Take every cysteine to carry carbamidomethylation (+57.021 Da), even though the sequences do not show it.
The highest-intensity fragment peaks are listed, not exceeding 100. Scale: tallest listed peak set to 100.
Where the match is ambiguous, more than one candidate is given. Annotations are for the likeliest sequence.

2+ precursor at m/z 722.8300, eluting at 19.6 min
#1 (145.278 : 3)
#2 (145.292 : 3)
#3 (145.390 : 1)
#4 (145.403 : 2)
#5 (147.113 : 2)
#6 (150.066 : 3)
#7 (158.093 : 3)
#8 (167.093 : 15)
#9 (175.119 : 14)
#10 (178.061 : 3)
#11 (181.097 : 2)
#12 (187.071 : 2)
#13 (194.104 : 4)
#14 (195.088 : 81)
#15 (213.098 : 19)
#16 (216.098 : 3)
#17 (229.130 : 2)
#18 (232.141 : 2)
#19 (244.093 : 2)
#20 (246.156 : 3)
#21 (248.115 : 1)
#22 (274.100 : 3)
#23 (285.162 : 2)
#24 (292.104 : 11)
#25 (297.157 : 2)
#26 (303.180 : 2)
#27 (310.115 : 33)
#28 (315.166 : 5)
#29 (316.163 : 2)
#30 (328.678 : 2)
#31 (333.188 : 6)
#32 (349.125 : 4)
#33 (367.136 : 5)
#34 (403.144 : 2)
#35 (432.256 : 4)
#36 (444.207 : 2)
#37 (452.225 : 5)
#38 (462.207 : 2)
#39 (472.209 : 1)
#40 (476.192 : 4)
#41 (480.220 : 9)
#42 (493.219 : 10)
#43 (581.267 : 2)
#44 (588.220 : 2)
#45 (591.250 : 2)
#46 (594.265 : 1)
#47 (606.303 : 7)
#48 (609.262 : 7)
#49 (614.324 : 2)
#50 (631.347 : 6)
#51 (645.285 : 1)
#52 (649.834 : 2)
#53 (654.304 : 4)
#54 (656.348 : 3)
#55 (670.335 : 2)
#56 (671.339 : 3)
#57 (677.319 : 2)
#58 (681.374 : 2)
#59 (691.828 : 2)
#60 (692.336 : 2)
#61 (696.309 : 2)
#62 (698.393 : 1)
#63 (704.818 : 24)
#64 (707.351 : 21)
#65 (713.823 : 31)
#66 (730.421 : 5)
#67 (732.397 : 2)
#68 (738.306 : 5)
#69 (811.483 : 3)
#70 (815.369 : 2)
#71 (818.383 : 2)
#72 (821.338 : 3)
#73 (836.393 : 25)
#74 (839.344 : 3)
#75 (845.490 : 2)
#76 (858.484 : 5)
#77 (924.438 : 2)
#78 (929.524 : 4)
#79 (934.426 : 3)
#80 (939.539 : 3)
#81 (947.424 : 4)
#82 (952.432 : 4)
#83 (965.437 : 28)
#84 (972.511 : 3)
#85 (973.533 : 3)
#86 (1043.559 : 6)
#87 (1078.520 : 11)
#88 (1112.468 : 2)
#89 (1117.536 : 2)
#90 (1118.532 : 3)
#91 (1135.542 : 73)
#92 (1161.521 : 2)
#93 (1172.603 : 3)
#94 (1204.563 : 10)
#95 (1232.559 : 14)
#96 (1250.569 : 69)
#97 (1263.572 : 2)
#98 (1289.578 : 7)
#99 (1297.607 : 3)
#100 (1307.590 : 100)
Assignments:
  175.12 y1 +R
  246.16 y2 +A
  333.19 y3 +S
  493.22 y4 +C
  606.30 y5 +I
  707.35 y6 +T
  836.39 y7 +E
  965.44 y8 +E
  1078.52 y9 +L
  1135.54 y10 +G
  1250.57 y11 +N[+0.9840]
  1307.59 y12 +G
  654.30 y12^2
  195.09 b2 +HG
  310.12 b3 +N[+0.9840]
  367.14 b4 +G
  480.22 b5 +L
  609.26 b6 +E
  738.31 b7 +E
  952.43 b9 +TI
  1112.47 b10 +C
  158.09 y1-NH3
  229.13 y2-NH3
  316.16 y3-NH3
  476.19 y4-NH3
  818.38 y7-H2O
  947.42 y8-H2O
  1117.54 y10-H2O
  1232.56 y11-H2O
  1289.58 y12-H2O
  292.10 b3-H2O
  349.13 b4-H2O
  462.21 b5-H2O
  591.25 b6-H2O
  821.34 b8-H2O
  934.43 b9-H2O
  167.09 a2
  452.23 a5
  581.27 a6
  924.44 a9
  713.82 parent-H2O^2
  1118.53 y10-H2O isotope
Call: HGN[+0.9840]GLEETICSAR 99%
Modifications: deamidation on N3
Elemental formula: C57H93N19O23S
Monoisotopic mass: 1443.6412 Da
Mass error: +2.9 ppm
Matched intensity: 77%
Measured neutral mass: 1443.645 Da

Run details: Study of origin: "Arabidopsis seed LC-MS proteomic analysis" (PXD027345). Taxonomy: Arabidopsis thaliana. Freeze-dried seeds extracted in Tris/sucrose/KCl/MgCl2 buffer with cycloheximide and chloramphenicol; chloroform/methanol precipitation; tryptic digest; Oasis HLB SPE cleanup; nanoAcquity 2-D UPLC coupled to Q Exactive HF. Conditions of this sample: strain: Columbia-0; material: germinating seeds; genotype: wild type; extract: total protein, chloroform/methanol precipitation, tryptic digest. Protein digestion was performed with trypsin. Mass spectrometer Q Exactive HF, fragmentation HCD.